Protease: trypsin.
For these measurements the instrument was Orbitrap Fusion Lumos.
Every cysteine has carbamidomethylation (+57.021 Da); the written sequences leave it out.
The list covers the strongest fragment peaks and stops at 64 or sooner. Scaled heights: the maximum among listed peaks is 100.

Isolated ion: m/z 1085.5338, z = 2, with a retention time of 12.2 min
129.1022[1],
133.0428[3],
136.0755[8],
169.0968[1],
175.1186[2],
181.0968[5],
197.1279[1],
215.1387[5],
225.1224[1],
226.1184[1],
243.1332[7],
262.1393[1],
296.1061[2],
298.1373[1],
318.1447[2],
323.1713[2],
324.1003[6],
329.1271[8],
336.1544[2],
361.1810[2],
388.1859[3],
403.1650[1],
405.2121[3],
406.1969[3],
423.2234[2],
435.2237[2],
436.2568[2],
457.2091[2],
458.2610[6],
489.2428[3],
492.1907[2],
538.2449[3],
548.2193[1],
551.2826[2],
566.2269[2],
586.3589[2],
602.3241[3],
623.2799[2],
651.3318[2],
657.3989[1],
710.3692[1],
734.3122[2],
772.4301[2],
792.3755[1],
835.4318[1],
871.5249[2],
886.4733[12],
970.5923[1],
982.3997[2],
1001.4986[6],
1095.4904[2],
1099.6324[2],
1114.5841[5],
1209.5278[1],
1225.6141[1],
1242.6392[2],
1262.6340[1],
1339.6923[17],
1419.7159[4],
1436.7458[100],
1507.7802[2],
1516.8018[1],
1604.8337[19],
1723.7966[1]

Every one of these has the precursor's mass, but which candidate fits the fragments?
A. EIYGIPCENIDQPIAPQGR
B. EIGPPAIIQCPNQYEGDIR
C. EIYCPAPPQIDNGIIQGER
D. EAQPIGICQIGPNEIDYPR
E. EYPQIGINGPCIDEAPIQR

Option C: EIYCPAPPQIDNGIIQGER. b and y ions with a match: 3 for A, 2 for B, 17 for C, 3 for D and 1 for E.

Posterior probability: 99%
Fragment matches:
- 175.1186: y1
- 361.1810: y3
- 489.2428: y4
- 602.3241: y5
- 772.4301: y7
- 886.4733: y8
- 1001.4986: y9
- 1114.5841: y10
- 1242.6392: y11
- 1339.6923: y12
- 1436.7458: y13
- 1507.7802: y14
- 1604.8337: y15
- 243.1332: b2
- 406.1969: b3
- 566.2269: b4
- 734.3122: b6
- 1225.6141: y11-NH3
- 1419.7159: y13-NH3
- 710.3692: y13-NH3 2+
- 225.1224: b2-H2O
- 388.1859: b3-H2O
- 548.2193: b4-H2O
- 215.1387: a2
- 169.0968: PA internal
- 226.1184: PQ internal
- 296.1061: YC-CO internal
- 323.1713: PPQ internal
- 324.1003: YC internal
- 329.1271: CPA internal
- 436.2568: PPQI internal
- 492.1907: YCPA internal
- 551.2826: PPQID internal
- 133.0428: C(cam) immonium
- 136.0755: Y immonium